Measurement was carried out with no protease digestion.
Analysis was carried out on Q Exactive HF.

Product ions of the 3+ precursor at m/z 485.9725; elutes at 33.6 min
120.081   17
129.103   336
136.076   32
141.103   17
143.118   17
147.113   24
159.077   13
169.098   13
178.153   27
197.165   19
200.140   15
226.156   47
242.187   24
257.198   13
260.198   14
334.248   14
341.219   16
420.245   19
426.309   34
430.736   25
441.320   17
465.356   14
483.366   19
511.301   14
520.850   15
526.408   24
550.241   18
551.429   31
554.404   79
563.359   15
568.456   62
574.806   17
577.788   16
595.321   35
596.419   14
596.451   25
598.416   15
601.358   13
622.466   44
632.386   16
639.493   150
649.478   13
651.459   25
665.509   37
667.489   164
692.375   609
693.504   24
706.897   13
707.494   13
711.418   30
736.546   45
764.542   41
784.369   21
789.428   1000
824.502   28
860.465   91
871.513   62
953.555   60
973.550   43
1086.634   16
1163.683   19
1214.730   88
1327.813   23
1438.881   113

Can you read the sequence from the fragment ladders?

The precursor m/z of 485.9725 at charge 3+ translates to a neutral mass of 1454.896 Da.

y-ion ladder, read starting at the C-terminus, from H2O plus a proton (19.018):
y ion 595.321: +576.303 = a gap that this step does not resolve
y ion 692.375: +97.054 = P
y ion 789.428: +97.053 = P
y ion 860.465: +71.037 = A
y ion 973.550: +113.085 = L/I
y ion 1086.634: +113.084 = L/I
y ion 1214.730: +128.096 = K
y ion 1327.813: +113.083 = L/I
From: last y ion; to: whole peptide (MH+); difference: 128.09 = K

The b series is read from the N-terminus and starts from a proton (1.007):
b2 242.187: +241.180 = tentatively K + L/I, order unknown
b4 483.366: +241.179 = tentatively K + L/I, order unknown
b5 596.451: +113.085 = L/I
b6 667.489: +71.038 = A
b7 764.542: +97.053 = P

Result: KLKLLAPP<gap 576.303>, incomplete where a mass is shown. Read L as L or I.

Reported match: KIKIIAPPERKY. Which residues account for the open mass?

- ERKY: calculated 576.302, observed 576.303
Calculated mass 1454.897 Da; observed 1454.896 Da.

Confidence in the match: 99%
Marked peaks: 789.43 y6, 692.38 y5, 667.49 b6, 639.49 a6, 860.47 y7, 1214.73 y10, 568.46 a5, 736.55 a7, 973.55 y8, 764.54 b7, 595.32 y4, 426.31 internal KIIA, 136.08 imm(Y), 596.45 b5, 430.74 y7++, 242.19 b2, 1327.81 y11, 483.37 b4, 141.10 internal AP-CO, 1086.63 y9, 465.36 b4-H2O, 334.25 b6++, 511.30 internal PERK, 169.10 internal AP, 649.48 b6-H2O